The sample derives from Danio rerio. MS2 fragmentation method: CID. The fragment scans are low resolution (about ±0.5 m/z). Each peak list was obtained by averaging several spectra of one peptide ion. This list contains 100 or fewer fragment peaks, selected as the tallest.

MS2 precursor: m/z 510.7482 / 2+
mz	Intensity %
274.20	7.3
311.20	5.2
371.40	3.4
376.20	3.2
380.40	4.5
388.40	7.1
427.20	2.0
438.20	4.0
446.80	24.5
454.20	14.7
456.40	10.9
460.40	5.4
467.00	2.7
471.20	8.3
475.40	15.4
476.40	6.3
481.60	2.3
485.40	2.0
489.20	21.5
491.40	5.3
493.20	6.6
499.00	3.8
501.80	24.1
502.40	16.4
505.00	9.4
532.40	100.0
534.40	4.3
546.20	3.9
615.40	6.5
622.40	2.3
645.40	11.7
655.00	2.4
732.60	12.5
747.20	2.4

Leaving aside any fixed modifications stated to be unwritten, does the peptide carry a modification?
Yes, list carbamidomethylation on C3.

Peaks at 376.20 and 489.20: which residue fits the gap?
The gap equals 113.00 and corresponds to leucine or isoleucine (L/I), which has a residue mass of 113.08.

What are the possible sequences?
- GAC[Carbamidomethyl]SLGSNVR 99%

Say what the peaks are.
  274.20 y2
  388.40 y3
  475.40 y4
  532.40 y5
  645.40 y6
  732.60 y7
  446.80 y8^2
  376.20 b4
  489.20 b5
  546.20 b6
  471.20 b5-H2O
  615.40 b7-H2O
  501.80 parent-H2O^2
  476.40 y4 13C

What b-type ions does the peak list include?
b4, b5 and b6.

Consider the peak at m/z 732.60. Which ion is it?
At m/z 732.60 the ion is y7, which denotes the last 7 residues (SLGSNVR), charge 1+.

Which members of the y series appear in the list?
y2, y3, y4, y5, y6, y7 and y8.